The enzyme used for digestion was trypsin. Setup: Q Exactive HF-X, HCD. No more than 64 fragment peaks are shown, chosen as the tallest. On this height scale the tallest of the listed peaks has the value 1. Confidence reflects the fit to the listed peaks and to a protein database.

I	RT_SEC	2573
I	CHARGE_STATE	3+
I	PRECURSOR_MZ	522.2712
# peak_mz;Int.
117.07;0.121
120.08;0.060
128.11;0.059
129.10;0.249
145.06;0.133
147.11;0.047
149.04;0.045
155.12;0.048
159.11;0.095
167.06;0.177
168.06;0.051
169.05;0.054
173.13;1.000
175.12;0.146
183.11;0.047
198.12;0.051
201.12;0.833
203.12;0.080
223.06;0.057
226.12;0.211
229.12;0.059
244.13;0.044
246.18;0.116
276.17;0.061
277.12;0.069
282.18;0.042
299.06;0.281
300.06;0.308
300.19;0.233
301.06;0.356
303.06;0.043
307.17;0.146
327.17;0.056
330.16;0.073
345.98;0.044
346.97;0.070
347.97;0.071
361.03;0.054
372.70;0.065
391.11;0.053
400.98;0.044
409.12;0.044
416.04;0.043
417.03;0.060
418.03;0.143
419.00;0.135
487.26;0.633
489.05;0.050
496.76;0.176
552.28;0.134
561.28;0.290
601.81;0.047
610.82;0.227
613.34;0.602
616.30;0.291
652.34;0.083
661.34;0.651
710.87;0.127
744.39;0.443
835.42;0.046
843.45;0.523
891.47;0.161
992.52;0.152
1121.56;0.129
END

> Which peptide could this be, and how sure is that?
GSVTVETFKEPSQR
Certainty: 0.99

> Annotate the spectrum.
a2 117.07 | Imm-F 120.08 | b2 145.06 | y1 175.12 | b3-H2O 226.12 | VTV-H2O internal 282.18 | VTV internal 300.19 | b4-H2O 327.17 | TVE internal 330.16 | y6++ 372.70 | y4 487.26 | y8++ 496.76 | y9-H2O++ 552.28 | y9++ 561.28 | y10-H2O++ 601.81 | y10++ 610.82 | y5 616.30 | y11-H2O++ 652.34 | y11++ 661.34 | y12++ 710.87 | y7 891.47 | y8 992.52 | y9 1121.56

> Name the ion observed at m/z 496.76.
What appears at m/z 496.76 is y8++, namely the last 8 residues (TFKEPSQR), charge 2+.

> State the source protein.
60S ribosomal protein L27 (A0A0F7SI52), residues 94 to 107.

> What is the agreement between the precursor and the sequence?
The calculated m/z equals 522.2704; accordingly, the error equals +1.6 ppm.

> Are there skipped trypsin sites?
1, namely after K9.